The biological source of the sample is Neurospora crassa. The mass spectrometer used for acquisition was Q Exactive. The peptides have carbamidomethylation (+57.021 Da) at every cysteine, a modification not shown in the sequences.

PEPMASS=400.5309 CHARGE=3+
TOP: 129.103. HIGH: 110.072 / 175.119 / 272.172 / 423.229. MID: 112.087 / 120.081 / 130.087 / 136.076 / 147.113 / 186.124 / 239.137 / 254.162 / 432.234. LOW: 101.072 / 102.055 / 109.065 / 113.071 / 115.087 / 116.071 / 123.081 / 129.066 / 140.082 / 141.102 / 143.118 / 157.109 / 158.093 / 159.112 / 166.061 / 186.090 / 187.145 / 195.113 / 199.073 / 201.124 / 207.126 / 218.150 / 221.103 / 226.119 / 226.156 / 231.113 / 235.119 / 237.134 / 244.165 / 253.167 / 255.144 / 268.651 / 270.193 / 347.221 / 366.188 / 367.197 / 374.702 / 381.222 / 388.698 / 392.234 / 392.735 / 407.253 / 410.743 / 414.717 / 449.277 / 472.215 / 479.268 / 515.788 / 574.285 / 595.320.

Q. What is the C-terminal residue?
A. Residue: arginine (R).

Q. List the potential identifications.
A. AGKPHNRS(ph)PR
Conf.: near certain
Other possibilities: none

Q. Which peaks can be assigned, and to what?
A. 110.072 -> imm. H, 423.229 -> y7-98^2, 175.119 -> y1, 272.172 -> y2, 120.081 -> b3-18^2, 254.162 -> y2-18, 112.087 -> imm. R-17, 158.093 -> y1-17, 515.788 -> y9-98^2, 255.144 -> y2-17, 374.702 -> y6-98^2, 101.072 -> a2, 472.215 -> y7^2, 129.066 -> b2, 237.134 -> b5-18^2, 157.109 -> y1-18

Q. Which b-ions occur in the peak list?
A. b2.

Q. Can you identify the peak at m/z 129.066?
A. The peak at m/z 129.066 belongs to b2, i.e. the first 2 residues (AG), charge 1+.